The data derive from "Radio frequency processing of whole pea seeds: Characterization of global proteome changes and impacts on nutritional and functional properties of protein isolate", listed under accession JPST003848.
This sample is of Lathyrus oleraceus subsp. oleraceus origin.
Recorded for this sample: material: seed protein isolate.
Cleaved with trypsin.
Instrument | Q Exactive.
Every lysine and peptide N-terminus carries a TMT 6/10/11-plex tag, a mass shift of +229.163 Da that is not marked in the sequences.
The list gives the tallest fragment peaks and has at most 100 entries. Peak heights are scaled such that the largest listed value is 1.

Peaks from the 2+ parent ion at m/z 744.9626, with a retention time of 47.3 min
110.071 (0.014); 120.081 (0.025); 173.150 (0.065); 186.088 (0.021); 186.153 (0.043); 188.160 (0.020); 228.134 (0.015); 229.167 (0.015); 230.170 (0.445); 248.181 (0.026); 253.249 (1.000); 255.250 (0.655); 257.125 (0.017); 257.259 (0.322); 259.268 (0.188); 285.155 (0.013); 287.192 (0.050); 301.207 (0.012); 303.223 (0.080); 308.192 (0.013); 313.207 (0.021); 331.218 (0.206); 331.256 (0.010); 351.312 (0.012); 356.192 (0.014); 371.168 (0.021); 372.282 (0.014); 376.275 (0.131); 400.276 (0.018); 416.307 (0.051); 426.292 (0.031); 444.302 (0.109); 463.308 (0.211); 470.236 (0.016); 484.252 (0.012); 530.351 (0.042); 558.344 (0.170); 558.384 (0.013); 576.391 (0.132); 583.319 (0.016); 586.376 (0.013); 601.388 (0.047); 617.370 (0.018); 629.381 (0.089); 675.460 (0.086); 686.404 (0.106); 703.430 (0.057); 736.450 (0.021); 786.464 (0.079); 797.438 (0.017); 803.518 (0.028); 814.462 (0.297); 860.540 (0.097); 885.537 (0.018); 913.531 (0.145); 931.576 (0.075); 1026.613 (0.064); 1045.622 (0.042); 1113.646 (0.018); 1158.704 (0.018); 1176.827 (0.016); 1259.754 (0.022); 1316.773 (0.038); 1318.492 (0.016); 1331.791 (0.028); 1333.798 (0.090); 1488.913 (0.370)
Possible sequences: {"TLNAGQVISK": "very high"}
Chemical formula: C60[13C]8H119N15[15N]2O19; Mass error: +2.0 ppm; Explained intensity: 53%; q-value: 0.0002; Stretches of unproven order: none
Peak assignments: 230.17: intact tag, 257.13: internal-AGQ, 285.16: internal-GQV, 303.22: a1, 331.22: b1, 356.19: internal-LNAG, 371.17: internal-NAGQ, 376.28: y1, 416.31: a2, 426.29: b2-H2O, 444.30: b2, 463.31: y2, 530.35: a3, 558.34: b3, 558.38: y3-H2O, 576.39: y3, 601.39: a4, 629.38: b4, 675.46: y4, 686.40: b5, 736.45: parent-NH3++, 786.46: a6, 797.44: b6-NH3, 803.52: y5, 814.46: b6, 860.54: y6, 885.54: a7, 913.53: b7, 931.58: y7, 1026.61: b8, 1045.62: y8, 1113.65: b9, 1158.70: y9, 1488.91: parent